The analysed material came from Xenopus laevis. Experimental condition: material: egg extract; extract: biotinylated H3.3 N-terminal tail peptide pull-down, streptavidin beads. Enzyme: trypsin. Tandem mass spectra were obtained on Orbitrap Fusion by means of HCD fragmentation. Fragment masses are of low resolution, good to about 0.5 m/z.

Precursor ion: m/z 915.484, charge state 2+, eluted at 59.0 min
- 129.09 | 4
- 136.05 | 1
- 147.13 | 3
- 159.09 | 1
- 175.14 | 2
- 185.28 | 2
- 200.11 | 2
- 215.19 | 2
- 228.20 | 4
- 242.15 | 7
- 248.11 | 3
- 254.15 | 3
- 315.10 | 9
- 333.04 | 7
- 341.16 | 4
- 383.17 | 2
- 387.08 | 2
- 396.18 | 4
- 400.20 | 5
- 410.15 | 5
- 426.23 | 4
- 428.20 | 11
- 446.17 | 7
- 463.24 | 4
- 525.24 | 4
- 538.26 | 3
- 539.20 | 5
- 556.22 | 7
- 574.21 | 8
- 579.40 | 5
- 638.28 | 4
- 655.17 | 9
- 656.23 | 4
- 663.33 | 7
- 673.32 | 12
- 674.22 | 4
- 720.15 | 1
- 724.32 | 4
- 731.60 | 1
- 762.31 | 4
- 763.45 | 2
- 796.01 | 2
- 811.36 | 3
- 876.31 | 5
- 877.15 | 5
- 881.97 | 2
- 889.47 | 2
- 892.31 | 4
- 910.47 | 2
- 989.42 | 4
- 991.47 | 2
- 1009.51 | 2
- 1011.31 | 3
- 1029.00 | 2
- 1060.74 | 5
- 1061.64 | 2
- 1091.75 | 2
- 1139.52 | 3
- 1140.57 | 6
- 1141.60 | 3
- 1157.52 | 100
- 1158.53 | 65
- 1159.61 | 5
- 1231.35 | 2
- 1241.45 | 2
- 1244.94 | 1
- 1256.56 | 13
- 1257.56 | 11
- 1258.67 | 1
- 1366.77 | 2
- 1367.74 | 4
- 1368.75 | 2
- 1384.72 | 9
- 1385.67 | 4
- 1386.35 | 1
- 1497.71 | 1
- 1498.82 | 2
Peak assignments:
ion	m/z
y2 +TK	248.11
y6	663.33
y7 +V	762.31
y8 +N	876.31
y9 +I	989.42
y11 +PA	1157.52
y11++	579.40
y12 +V	1256.56
y13 +Q	1384.72
b4	333.04
b5 +L	446.17
b6 +Q	574.21
b7 +V	673.32
y1-H2O	129.09
y11-H2O	1139.52
y11-NH3	1140.57
y13-NH3	1367.74
b4-H2O	315.10
b5-H2O	428.20
b6-H2O	556.22
b7-H2O	655.17
b7 M+1	674.22
y7 M+1	763.45
y11-NH3 M+1	1141.60
y11 M+1	1158.53
y12 M+1	1257.56
y13 M+1	1385.67
Possible sequences:
- SSGTLQVPAINVNDSVTK (0.99)
Mods: none; Calculated monoisotopic mass: 1828.9531 Da; Explained intensity: 70%; Precursor neutral mass: 1828.953 Da; Order taken from the database: S1-T4, P8-A9, N13-V16, T17-K18